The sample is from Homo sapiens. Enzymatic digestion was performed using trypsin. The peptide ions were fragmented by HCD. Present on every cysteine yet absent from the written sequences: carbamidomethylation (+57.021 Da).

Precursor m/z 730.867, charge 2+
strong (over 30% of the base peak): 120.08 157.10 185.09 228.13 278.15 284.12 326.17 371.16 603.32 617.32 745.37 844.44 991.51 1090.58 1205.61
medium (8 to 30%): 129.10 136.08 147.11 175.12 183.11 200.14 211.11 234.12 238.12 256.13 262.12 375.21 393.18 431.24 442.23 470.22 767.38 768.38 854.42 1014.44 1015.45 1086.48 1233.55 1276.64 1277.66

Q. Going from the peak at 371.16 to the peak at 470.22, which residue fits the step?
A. Subtraction gives 99.06, which matches the residue mass of valine (V) (99.07).

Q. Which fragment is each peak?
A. 175.12 (y1 +R) | 431.24 (y3 +QQ) | 617.32 (y4 +W) | 745.37 (y5 +Q) | 844.44 (y6 +V) | 991.51 (y7 +F) | 1090.58 (y8 +V) | 1205.61 (y9 +D) | 1276.64 (y10 +A) | 185.09 (b2 +SP) | 256.13 (b3 +A) | 371.16 (b4 +D) | 470.22 (b5 +V) | 238.12 (b3-H2O) | 157.10 (a2) | 228.13 (a3) | 442.23 (a5) | 284.12 (internal PAD) | 375.21 (internal FVQ) | 120.08 (immonium F)

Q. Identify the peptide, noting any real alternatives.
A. SPADVFVQWQQR (secure)

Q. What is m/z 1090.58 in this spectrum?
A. At m/z 1090.58 the ion is y8, which denotes the last 8 residues (VFVQWQQR), charge 1+.

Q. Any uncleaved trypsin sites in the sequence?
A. There are none.

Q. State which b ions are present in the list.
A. b2, b3, b4 and b5.

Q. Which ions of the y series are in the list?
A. y1, y3, y4, y5, y6, y7, y8, y9 and y10.